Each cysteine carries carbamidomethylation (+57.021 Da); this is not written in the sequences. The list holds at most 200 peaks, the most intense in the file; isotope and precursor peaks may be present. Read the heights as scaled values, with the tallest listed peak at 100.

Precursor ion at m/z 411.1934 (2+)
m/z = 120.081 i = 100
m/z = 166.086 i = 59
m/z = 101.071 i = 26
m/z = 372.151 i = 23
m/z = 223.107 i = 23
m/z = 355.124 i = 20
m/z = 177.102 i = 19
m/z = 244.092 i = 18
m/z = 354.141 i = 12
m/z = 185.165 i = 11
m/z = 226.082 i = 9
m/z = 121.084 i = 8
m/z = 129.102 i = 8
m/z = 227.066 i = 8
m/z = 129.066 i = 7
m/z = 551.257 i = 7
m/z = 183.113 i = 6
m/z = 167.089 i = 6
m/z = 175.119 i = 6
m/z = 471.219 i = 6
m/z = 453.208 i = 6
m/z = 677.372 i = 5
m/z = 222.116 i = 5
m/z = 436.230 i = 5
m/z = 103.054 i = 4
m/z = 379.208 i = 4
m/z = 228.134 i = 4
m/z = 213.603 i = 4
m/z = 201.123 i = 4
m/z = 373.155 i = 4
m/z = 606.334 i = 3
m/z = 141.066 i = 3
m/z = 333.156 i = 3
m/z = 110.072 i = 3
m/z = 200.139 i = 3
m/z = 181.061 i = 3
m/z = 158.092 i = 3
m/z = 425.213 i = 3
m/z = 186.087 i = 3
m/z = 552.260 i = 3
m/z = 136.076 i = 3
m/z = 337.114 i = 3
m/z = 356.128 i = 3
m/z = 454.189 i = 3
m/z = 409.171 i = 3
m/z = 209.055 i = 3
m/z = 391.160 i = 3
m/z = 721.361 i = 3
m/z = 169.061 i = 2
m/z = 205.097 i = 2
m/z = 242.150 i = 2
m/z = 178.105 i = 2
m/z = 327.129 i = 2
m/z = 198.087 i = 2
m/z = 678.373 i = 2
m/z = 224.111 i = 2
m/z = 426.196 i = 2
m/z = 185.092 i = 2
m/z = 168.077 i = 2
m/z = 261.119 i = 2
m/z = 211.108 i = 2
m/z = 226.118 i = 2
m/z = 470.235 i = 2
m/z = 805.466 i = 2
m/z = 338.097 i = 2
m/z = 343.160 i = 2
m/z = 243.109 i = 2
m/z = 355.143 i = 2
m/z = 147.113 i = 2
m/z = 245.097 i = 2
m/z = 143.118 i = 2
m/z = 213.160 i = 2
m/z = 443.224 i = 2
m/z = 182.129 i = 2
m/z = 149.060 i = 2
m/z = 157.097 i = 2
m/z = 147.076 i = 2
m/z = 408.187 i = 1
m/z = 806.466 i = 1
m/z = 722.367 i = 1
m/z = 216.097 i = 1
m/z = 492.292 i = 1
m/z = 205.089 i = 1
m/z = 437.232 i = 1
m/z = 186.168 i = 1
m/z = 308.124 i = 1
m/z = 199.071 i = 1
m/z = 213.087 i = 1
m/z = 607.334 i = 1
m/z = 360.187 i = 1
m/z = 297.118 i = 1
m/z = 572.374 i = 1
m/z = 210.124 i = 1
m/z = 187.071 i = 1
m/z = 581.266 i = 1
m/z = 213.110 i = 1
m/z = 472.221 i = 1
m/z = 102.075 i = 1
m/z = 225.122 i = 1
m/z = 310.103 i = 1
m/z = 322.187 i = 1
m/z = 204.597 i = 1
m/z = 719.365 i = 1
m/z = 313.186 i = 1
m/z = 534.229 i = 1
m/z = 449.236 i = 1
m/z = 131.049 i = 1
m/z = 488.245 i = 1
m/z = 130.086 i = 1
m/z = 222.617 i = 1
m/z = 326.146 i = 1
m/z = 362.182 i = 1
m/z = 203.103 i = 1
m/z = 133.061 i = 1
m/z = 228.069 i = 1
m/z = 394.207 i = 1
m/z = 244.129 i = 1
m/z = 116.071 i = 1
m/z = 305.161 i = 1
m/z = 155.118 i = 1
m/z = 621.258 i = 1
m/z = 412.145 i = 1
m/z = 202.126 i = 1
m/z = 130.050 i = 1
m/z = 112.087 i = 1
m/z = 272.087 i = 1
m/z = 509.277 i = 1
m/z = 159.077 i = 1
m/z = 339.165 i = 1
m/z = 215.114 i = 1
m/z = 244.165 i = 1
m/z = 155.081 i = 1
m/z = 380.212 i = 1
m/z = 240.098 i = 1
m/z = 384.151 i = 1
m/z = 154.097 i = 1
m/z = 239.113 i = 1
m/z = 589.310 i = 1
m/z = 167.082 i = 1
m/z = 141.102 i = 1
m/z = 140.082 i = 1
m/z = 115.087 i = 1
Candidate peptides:
#1 QDQVQGF	98%
Molecular formula: C35H52N10O13; Calculated monoisotopic mass: 820.3715 Da; Bonds covered: 5 of 6; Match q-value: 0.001; Measured neutral mass: 820.372 Da; Residues whose order the peaks leave open: Q1-D2
Labelled peaks: a1 = 101.07, a1 isotope = 102.08, imm. F = 120.08, imm. F isotope = 121.08, internal QG-CO = 158.09, y1 = 166.09, y1 isotope = 167.09, internal QG = 186.09, internal QV-CO = 200.14, y2-H2O = 205.10, a2 = 216.10, y2 = 223.11, y2 isotope = 224.11, b2-H2O = 226.08, b2-NH3 = 227.07, b2-NH3 isotope = 228.07, internal QV = 228.13, b2 = 244.09, b2 isotope = 245.10, y3-H2O = 333.16, internal DQV = 343.16, b3-H2O = 354.14, b3-NH3 = 355.12, b3-H2O isotope = 355.14, b3-NH3 isotope = 356.13, b3 = 372.15, b3 isotope = 373.16, a4 = 443.22, b4-H2O = 453.21, b4-NH3 = 454.19, b4 = 471.22, b4 isotope = 472.22, b5-H2O = 581.27

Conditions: Source organism: Synechococcus elongatus PCC 7942 = FACHB-805. Sample details: strain: PCC 7942; material: isolated thylakoid membranes; genotype: wild type; medium: BG11; treatment: growth light (40 µmol photons m-2 s-1); time: 14 days. Protease for the digest: trypsin. The experiment used Q Exactive as its mass spectrometer.